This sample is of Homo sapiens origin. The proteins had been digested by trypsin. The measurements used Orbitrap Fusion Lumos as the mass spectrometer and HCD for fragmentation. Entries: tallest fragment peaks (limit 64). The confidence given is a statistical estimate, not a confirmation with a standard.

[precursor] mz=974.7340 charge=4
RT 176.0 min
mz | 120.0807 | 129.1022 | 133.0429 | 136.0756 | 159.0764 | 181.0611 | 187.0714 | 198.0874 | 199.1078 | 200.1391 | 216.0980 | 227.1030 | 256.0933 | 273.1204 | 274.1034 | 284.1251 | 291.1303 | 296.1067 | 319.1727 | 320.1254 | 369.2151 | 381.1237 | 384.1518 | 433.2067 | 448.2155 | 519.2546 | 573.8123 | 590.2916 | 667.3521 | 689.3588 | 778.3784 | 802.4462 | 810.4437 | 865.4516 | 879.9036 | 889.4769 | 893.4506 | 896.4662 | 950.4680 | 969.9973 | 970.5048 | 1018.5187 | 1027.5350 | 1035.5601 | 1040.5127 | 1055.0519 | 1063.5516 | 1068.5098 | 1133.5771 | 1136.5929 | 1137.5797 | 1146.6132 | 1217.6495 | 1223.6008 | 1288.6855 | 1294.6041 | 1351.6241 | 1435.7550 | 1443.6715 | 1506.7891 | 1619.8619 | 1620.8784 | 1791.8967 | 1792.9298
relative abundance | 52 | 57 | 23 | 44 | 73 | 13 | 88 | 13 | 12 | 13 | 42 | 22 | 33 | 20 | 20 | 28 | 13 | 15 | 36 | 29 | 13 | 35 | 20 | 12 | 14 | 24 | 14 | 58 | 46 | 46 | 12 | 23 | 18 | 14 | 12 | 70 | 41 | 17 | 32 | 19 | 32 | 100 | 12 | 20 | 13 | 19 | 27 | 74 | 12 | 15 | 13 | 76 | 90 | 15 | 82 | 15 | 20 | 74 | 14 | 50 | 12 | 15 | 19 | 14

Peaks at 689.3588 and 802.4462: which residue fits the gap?
For a gap of 113.0874, the match is leucine or isoleucine (L/I), with residue mass 113.0841.

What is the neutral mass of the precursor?
The value is 3894.907 Da, the product of (m/z − 1.00728) and 4.

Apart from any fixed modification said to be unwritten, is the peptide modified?
Reportable modification: yes; carbamidomethylation on C15.

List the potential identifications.
- DASQPVERANPEGLC[Carbamidomethyl]YGLFGDLAFAAKESLVAAESGR | secure

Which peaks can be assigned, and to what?
imm(F)	120.0807
imm(C(cam))	133.0429
imm(Y)	136.0756
a2	159.0764
b2	187.0714
int(PE-CO)	199.1078
int(AK)	200.1391
y4-NH3²⁺	216.0980
int(PE)	227.1030
b3-H2O	256.0933
b3	274.1034
int(PEG)	284.1251
y3	319.1727
int(FGD)	320.1254
int(C[Carbamidomethyl]YG)	381.1237
b4-H2O	384.1518
int(LFGD)	433.2067
y4	448.2155
y5	519.2546
y11²⁺	573.8123
y6	590.2916
int(PVERAN)	667.3521
y7	689.3588
y8	802.4462
y16²⁺	810.4437
y9	889.4769
y18²⁺	896.4662
y19²⁺	969.9973
y19²⁺ isotope	970.5048
y10	1018.5187
a10	1040.5127
y21²⁺	1055.0519
b10	1068.5098
y22²⁺	1136.5929
y11	1146.6132
y12	1217.6495
y13	1288.6855
b12	1294.6041
b13	1351.6241
y14	1435.7550
y15	1506.7891
y16	1619.8619
y16 isotope	1620.8784

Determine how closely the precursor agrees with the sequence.
The theoretical value, m/z 974.7284, yields a relative error of +5.7 ppm.

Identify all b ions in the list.
b2, b3, b10, b12 and b13.

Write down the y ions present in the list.
y3, y4, y5, y6, y7, y8, y9, y10, y11, y12, y13, y14, y15, y16, y18, y19, y21 and y22.

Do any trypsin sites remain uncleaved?
Number missed: 2, directly after R8 and K27.